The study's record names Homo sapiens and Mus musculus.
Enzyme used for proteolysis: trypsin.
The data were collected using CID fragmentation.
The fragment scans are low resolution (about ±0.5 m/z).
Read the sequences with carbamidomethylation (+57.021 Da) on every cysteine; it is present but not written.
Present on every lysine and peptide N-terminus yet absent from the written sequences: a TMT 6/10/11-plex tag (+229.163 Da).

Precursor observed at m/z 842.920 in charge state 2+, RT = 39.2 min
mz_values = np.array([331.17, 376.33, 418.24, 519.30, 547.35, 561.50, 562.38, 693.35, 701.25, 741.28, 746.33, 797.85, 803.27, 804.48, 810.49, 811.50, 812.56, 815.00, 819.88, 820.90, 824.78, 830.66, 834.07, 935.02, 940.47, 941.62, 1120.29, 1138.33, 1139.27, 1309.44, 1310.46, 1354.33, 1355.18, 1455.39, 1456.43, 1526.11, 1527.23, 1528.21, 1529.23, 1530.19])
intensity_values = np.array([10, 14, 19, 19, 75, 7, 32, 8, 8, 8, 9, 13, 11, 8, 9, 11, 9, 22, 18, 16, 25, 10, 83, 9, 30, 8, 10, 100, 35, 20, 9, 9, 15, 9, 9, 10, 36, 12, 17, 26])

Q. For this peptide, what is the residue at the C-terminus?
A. That is lysine (K).

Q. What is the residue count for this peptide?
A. The peptide is 11 residues long.

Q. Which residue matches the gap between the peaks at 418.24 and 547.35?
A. The gap amounts to 129.11; the matching residue is glutamate (E) at residue mass 129.04.

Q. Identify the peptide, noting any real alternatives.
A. TSEPTSCMGEK
Est. probability: 99%

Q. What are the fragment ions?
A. b1+ = 331.17 | y1+ = 376.33 | b2+ = 418.24 | a3+ = 519.30 | b3+ = 547.35 | y3+ = 562.38 | y4+ = 693.35 | precursor-H2O++ = 834.07 | y6+ = 940.47 | y6+ isotope = 941.62 | y8+ = 1138.33 | y8+ isotope = 1139.27 | b10+ = 1309.44 | b10+ isotope = 1310.46

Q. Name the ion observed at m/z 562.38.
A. The signal at m/z 562.38 is annotated y3+: the last 3 residues (GEK), charge 1+.

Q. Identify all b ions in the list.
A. b1, b2, b3 and b10.